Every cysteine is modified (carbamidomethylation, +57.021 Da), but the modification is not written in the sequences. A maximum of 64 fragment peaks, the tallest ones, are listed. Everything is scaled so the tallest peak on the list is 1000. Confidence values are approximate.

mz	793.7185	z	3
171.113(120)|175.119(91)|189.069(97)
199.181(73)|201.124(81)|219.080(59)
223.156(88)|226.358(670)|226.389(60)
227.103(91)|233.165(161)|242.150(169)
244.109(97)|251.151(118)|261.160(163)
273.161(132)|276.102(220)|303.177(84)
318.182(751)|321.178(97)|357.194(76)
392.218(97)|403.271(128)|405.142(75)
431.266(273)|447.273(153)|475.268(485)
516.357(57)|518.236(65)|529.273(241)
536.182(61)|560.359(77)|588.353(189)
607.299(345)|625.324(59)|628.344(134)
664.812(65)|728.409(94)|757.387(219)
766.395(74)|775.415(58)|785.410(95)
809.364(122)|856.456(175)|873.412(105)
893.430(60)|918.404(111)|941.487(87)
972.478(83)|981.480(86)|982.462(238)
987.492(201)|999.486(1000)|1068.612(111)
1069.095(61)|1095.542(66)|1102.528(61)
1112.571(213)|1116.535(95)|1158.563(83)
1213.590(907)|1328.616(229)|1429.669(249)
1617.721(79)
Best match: GLFLISMGMTDPEMVEVHASSK (99%)
Formula: C103H167N25O33S3
Monoisotopic mass: 2378.1320 Da
Precursor mass error: +0.7 ppm
Order not shown by the fragments: G1-L2, S6-M7, G8-M9, S20-K22
Fragment assignments: y11 at 1213.590; b3 at 318.182; y11++ at 607.299; b4 at 431.266; y13 at 1429.669; y5 at 529.273; y12 at 1328.616; SMG internal at 276.102; y7 at 757.387; y9 at 987.492; y8 at 856.456; LF internal at 261.160; LF-CO internal at 233.165; y6 at 628.344; a4 at 403.271; y15++ at 809.364; b2 at 171.113; y17++ at 918.404; y3 at 321.178; MG internal at 189.069; y4 at 392.218; y10 at 1116.535; PE internal at 227.103; IS internal at 201.124; y15 at 1617.721; GMTD internal at 405.142; y12++ at 664.812; SM internal at 219.080
Probably co-isolated: WGLAWVSSQFYNK (2+), giving b2 at 244.109; b3 at 357.194; y7 at 873.412; y8 at 972.478; y9 at 1158.563

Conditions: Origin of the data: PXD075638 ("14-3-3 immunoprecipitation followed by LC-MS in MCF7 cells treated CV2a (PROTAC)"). The sample under study is from Homo sapiens. Proteins were digested with trypsin. Data were collected with HCD fragmentation on Orbitrap Exploris 480.